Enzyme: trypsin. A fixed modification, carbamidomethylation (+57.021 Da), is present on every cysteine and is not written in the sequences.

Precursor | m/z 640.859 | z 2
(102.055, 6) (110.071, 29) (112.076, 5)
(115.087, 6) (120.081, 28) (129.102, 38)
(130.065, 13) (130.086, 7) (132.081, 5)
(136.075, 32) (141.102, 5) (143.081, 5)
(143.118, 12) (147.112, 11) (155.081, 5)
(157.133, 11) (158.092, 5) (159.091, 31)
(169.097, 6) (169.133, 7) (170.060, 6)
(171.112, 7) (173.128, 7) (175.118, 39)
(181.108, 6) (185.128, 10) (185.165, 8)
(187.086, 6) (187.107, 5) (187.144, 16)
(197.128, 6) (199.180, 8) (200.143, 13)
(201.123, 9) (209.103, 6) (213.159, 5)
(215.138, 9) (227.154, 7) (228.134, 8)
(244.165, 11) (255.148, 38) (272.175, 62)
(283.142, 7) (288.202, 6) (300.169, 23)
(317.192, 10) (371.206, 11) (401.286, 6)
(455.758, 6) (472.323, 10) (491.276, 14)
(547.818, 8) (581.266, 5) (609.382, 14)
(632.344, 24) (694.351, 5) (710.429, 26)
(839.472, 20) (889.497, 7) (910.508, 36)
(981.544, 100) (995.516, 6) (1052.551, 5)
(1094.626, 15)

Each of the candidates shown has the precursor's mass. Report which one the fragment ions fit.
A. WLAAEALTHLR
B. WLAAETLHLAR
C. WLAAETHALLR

C, which is WLAAETHALLR. Matched b and y ions stand at 12 for A, 12 for B and 15 for C.

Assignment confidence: 99%
Identified fragments: 102.055 (immonium E), 110.071 (immonium H), 115.087 (int. AA-CO), 143.081 (int. AA), 157.133 (int. LA-CO), 158.092 (y(1)-NH3), 159.091 (immonium W), 175.118 (y(1)), 181.108 (int. HA-CO), 185.128 (int. LA), 209.103 (int. HA), 272.175 (a(2)), 288.202 (y(2)), 300.169 (b(2)), 371.206 (b(3)), 401.286 (y(3)), 455.758 (y(8) 2+), 472.323 (y(4)), 491.276 (y(9) 2+), 547.818 (y(10) 2+), 609.382 (y(5)), 632.344 (prec-NH3 2+), 710.429 (y(6)), 839.472 (y(7)), 910.508 (y(8)), 981.544 (y(9)), 1094.626 (y(10))